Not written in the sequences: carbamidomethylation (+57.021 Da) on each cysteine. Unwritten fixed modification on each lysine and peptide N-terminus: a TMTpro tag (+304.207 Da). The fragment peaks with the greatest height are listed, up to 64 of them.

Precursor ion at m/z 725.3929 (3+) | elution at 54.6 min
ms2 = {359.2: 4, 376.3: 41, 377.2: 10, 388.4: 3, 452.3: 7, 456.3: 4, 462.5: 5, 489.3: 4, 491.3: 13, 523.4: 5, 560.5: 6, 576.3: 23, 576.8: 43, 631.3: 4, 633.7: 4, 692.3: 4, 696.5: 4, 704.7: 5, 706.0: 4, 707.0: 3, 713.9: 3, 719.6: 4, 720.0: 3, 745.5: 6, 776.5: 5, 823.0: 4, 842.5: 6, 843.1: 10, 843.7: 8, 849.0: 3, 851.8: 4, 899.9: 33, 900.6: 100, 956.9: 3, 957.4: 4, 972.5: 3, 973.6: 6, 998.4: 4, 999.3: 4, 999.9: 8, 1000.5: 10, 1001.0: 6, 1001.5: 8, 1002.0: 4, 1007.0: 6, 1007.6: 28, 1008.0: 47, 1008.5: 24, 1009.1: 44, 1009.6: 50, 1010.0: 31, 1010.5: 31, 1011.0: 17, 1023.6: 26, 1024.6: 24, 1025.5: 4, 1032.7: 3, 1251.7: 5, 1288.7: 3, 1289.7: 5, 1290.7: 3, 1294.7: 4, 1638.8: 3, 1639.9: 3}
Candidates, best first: {"ALAAGGYDVEKNN[Deamidated]SR": "55%", "ALAAGGYDVEKN[Deamidated]NSR": "35%"}
Protein: Histone H1.5 (H1-5, P16401); Protein positions: 68-82; Organism: Homo sapiens; Observed mass: 2173.157 Da
Assignments, assuming the first: 377.2 -> y(3), 491.3 -> y(4), 462.5 -> y(5)^2, 576.8 -> y(7)^2, 843.7 -> y(13)^2, 376.3 -> b(1), 489.3 -> b(2), 560.5 -> b(3), 631.3 -> b(4), 745.5 -> b(6), 1023.6 -> b(8), 1251.7 -> b(10), 842.5 -> b(11)^2, 1000.5 -> b(14)^2, 359.2 -> y(3)-18, 899.9 -> y(14)^2 or b(12)^2

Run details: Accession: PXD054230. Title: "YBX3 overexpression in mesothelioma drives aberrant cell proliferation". The analysed material came from Homo sapiens. Conditions of this sample: material: cultured cells; mixed conditions: mesothelioma patient-derived cell lines 7T, 8T, 13T and healthy primary control cells. Digestion was done with trypsin. MS2 spectra: CID, acquired on Orbitrap Fusion Lumos. Fragment masses are of low resolution, good to about 0.5 m/z.